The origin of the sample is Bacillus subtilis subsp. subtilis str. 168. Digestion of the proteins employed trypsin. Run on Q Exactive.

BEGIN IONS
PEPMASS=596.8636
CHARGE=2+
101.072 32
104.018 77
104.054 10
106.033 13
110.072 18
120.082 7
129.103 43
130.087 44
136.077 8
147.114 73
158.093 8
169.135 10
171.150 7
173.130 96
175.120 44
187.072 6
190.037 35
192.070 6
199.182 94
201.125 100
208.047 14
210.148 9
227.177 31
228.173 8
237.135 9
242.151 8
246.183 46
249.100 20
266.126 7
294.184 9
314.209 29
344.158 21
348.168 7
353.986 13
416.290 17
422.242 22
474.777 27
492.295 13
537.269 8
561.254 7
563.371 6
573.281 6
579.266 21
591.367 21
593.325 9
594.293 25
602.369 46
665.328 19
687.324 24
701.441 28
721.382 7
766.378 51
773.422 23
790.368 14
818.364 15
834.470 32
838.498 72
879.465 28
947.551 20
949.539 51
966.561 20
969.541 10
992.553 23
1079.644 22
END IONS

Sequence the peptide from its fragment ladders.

Taking the precursor at m/z 596.8636 with its charge of 2+, we get a neutral mass of 1191.713 Da.

For the y series, read from the C-terminus and start from water plus a proton (19.018):
y1 147.114: +128.096 = K
y2 246.183: +99.069 = V
y4 416.290: +170.107 = maybe A + V, or G + L/I; order not shown
y5 602.369: +186.079 = W
y6 701.441: +99.072 = V
y7 838.498: +137.057 = H
y8 966.561: +128.063 = Q
y9 1079.644: +113.083 = L/I
Subtracting the last y ion from MH+: 113.08 = L/I

b series (read from the N-terminus; start 1.007, a proton):
b2 227.177: +226.170 = maybe L/I + L/I
b4 492.295: +265.118 = maybe H + Q; order not shown
b5 591.367: +99.072 = V
b7 834.470: +243.103 = maybe D + K, or D + Q, or E + N, or G + W; order not shown
b8 947.551: +113.081 = L/I
MH+ less water exceeds the last b ion by 227.16, corresponding to maybe K + V; order not shown

The complement of y 416.290 lies 57.03 from b 834.470: G

The spectrum matches LLQHVWGIVK, whose calculated mass is 1191.713 Da. Note that the steps do not separate L from I.

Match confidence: 99%
Peak annotations:
| m/z | ion |
|---|---|
| 101.072 | imm. Q |
| 110.072 | imm. H |
| 129.103 | y1-H2O+ |
| 130.087 | y1-NH3+ |
| 147.114 | y1+ |
| 199.182 | a2+ |
| 227.177 | b2+ |
| 228.173 | y2-H2O+ |
| 246.183 | y2+ |
| 416.290 | y4+ |
| 492.295 | b4+ |
| 563.371 | a5+ |
| 591.367 | b5+ |
| 602.369 | y5+ |
| 701.441 | y6+ |
| 834.470 | b7+ |
| 838.498 | y7+ |
| 947.551 | b8+ |
| 949.539 | y8-NH3+ |
| 966.561 | y8+ |
| 1079.644 | y9+ |